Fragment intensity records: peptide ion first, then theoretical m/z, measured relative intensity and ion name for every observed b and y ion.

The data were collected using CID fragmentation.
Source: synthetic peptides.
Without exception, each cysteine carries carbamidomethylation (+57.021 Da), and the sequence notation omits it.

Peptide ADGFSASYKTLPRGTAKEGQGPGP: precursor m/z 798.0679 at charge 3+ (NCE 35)
244.093:1.4 = b3
270.145:4.2 = y3
327.166:4.5 = y4
385.196:0.5 = y8 2+
391.161:2.0 = b4
455.225:0.7 = y5
464.214:0.1 = b9 2+
471.238:0.3 = y10 2+
478.193:1.5 = b5
512.246:2.5 = y6
549.230:1.5 = b6
571.280:0.9 = b11 2+
619.806:0.8 = b12 2+
626.326:17.2 = y13 2+
636.262:2.5 = b7
641.289:1.8 = y7
682.868:12.3 = y14 2+
697.857:6.6 = b13 2+
726.367:1.9 = b14 2+
733.392:33.9 = y15 2+
769.384:1.9 = y8
776.891:4.9 = b15 2+
799.326:0.1 = b8
812.410:1.3 = b16 2+
840.421:1.6 = y9
876.457:4.5 = b17 2+
878.971:34.8 = y17 2+
922.487:65.8 = y18 2+
927.421:1.6 = b9
940.979:6.9 = b18 2+
941.469:4.4 = y10
958.005:56.7 = y19 2+
969.489:9.2 = b19 2+
998.490:4.1 = y11
1001.521:100.0 = y20 2+
1028.468:2.9 = b10
1033.519:16.0 = b20 2+
1062.029:21.4 = b21 2+
1075.055:7.0 = y21 2+
1103.566:14.0 = y22 2+
1139.067:1.9 = b23 2+
1141.552:3.4 = b11
1154.591:0.2 = y12
1161.080:1.0 = y23 2+
1238.605:0.1 = b12
1251.644:4.5 = y13
1364.728:0.6 = y14
1394.706:0.1 = b13
1451.728:0.1 = b14
1465.776:0.7 = y15
1593.871:0.1 = y16
1623.812:0.1 = b16
1880.950:0.1 = b18

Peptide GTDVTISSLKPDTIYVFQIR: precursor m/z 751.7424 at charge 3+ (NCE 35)
274.103:5.1 = b3
282.169:2.2 = y4 2+
288.203:16.9 = y2
373.172:9.0 = b4
413.235:17.7 = y6 2+
416.262:20.7 = y3
469.777:5.9 = y7 2+
474.219:14.4 = b5
520.300:3.9 = y8 2+
550.303:4.6 = b11 2+
563.330:57.2 = y4
577.814:3.7 = y9 2+
587.304:42.2 = b6
607.817:4.4 = b12 2+
658.341:13.3 = b13 2+
662.398:38.9 = y5
674.336:16.3 = b7
690.388:35.7 = y11 2+
714.883:71.4 = b14 2+
761.368:6.7 = b8
796.414:41.5 = b15 2+
825.462:100.0 = y6
845.949:46.3 = b16 2+
874.452:50.1 = b9
919.483:9.7 = b17 2+
938.546:9.2 = y7
990.562:23.5 = y17 2+
1002.547:69.8 = b10
1039.594:7.0 = y8
1040.054:7.0 = b19 2+
1098.599:2.9 = y19 2+
1099.599:3.5 = b11
1154.620:1.1 = y9
1214.626:2.1 = b12
1251.673:20.3 = y10
1315.674:9.7 = b13
1379.768:1.5 = y11
1428.758:11.7 = b14
1591.821:1.1 = b15

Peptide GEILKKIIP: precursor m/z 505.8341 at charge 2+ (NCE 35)
187.071:3.8 = b2
229.155:7.6 = y2
271.171:0.5 = b5 2+
300.155:8.5 = b3
335.218:1.8 = b6 2+
342.239:0.4 = y3
356.260:2.1 = y6 2+
391.760:3.5 = b7 2+
412.802:28.3 = y7 2+
413.239:28.3 = b4
448.302:61.9 = b8 2+
470.334:6.7 = y4
477.323:4.8 = y8 2+
541.334:1.2 = b5
598.429:4.6 = y5
669.429:4.0 = b6
711.513:5.6 = y6
782.513:12.8 = b7
824.597:0.3 = y7
895.598:100.0 = b8

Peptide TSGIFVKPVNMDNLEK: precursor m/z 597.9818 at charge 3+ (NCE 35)
189.087:2.5 = b2
195.123:0.1 = y3 2+
246.108:2.6 = b3
252.145:0.1 = y4 2+
276.155:0.2 = y2
359.193:7.8 = b4
367.216:0.1 = b7 2+
375.179:0.5 = y6 2+
389.239:0.2 = y3
415.742:0.2 = b8 2+
432.200:0.6 = y7 2+
465.276:0.2 = b9 2+
481.734:0.3 = y8 2+
503.282:1.1 = y4
506.261:2.9 = b5
522.298:0.9 = b10 2+
530.261:2.2 = y9 2+
587.818:1.8 = b11 2+
594.308:0.1 = y10 2+
605.329:1.4 = b6
618.309:1.7 = y5
643.842:16.9 = y11 2+
645.332:2.2 = b12 2+
702.353:0.4 = b13 2+
717.376:100.0 = y12 2+
733.424:0.5 = b7
749.350:1.5 = y6
758.895:1.1 = b14 2+
773.919:9.1 = y13 2+
802.429:38.7 = y14 2+
823.416:0.8 = b15 2+
830.477:0.2 = b8
845.945:4.1 = y15 2+
863.393:1.3 = y7
929.545:0.4 = b9
962.461:0.3 = y8
1043.588:0.2 = b10
1059.514:2.3 = y9
1174.629:0.1 = b11
1187.609:0.1 = y10
1403.699:0.1 = b13